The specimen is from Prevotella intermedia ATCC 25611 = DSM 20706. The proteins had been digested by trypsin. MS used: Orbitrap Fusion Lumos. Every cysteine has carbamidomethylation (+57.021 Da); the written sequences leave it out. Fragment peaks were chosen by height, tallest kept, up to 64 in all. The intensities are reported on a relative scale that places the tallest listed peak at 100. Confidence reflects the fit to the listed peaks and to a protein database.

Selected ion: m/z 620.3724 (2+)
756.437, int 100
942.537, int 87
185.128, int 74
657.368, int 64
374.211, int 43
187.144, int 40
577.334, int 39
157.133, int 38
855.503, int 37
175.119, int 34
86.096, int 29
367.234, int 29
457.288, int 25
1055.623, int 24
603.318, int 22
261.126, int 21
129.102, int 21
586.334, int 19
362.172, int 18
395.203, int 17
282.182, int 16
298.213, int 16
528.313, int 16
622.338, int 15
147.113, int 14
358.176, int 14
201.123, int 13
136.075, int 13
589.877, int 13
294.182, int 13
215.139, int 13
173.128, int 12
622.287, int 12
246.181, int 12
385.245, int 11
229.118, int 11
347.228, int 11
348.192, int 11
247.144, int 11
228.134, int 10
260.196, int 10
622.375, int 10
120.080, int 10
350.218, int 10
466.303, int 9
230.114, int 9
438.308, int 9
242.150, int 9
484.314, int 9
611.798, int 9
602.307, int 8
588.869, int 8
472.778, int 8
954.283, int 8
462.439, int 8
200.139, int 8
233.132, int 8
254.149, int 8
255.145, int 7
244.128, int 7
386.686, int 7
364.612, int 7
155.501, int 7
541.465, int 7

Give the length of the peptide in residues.
12 residues long.

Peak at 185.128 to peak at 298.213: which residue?
The step is 113.085; leucine or isoleucine (L/I) has residue mass 113.084 and matches it.

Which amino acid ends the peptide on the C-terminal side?
Arginine (R).

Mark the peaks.
175.119 y1; 457.288 y4; 586.334 y5; 657.368 y6; 756.437 y7; 855.503 y8; 942.537 y9; 1055.623 y10; 528.313 y10^2; 185.128 b2; 298.213 b3; 385.245 b4; 484.314 b5; 255.145 y2-NH3; 367.234 b4-H2O; 466.303 b5-H2O; 157.133 a2; 173.128 internal-LS-CO; 201.123 internal-LS; 86.096 imm. L/I

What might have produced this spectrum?
- ALLSVVAEGKPR - firm

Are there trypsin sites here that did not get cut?
Count: 0.

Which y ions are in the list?
y1, y4, y5, y6, y7, y8, y9 and y10.

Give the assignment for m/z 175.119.
For m/z 175.119, the assignment is y1: the last residue (R), charge 1+.

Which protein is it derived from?
L-threonine 3-dehydrogenase (PI172_0022, A0AAD1BG63), residues 90 to 101; number of other genes with the same peptide: 6.